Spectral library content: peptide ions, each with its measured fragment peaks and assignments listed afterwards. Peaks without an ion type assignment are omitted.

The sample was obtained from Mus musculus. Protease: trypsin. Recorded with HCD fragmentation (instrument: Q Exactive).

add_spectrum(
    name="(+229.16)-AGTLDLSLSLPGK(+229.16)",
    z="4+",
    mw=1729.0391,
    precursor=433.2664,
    MZ=np.array([1069.608, 887.502, 869.491, 800.470, 730.462, 687.386, 669.374, 643.434, 572.359, 544.364, 530.349, 459.275, 441.265, 431.281, 376.275, 358.228, 316.150, 301.207, 298.139, 288.155, 273.212, 270.144, 265.678, 230.170, 229.118, 201.123, 183.113, 173.128]),
    I=np.array([0.043, 0.079, 0.168, 0.106, 0.048, 0.771, 0.031, 0.050, 0.174, 0.059, 1.000, 0.653, 0.181, 0.198, 0.375, 0.219, 0.058, 0.096, 0.140, 0.087, 0.062, 0.259, 0.730, 0.661, 0.113, 0.401, 0.107, 0.295]),
    ann=["b9-H2O", "b7", "b7-H2O", "b6", "y5", "b5", "b5-H2O", "y4", "b4", "a4", "y3", "b3", "b3-H2O", "a3", "y1", "b2", "int DLS", "b1", "int DLS-H2O", "int SLS", "a1", "int SLS-H2O", "y3++", "tag ion", "int LD", "int LS", "int LS-H2O", "int LS-CO"]
)
Confidence: 99%

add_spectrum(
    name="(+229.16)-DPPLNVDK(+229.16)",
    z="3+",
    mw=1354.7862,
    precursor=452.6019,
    MZ=np.array([766.431, 652.386, 624.389, 590.371, 491.303, 442.249, 376.275, 345.197, 317.202, 230.170]),
    I=np.array([0.069, 0.108, 0.068, 0.073, 0.257, 0.512, 1.000, 0.379, 0.103, 0.804]),
    ann=["b5", "b4", "a4", "y3", "y2", "b2", "y1", "b1", "a1", "tag ion"]
)
Confidence: 99%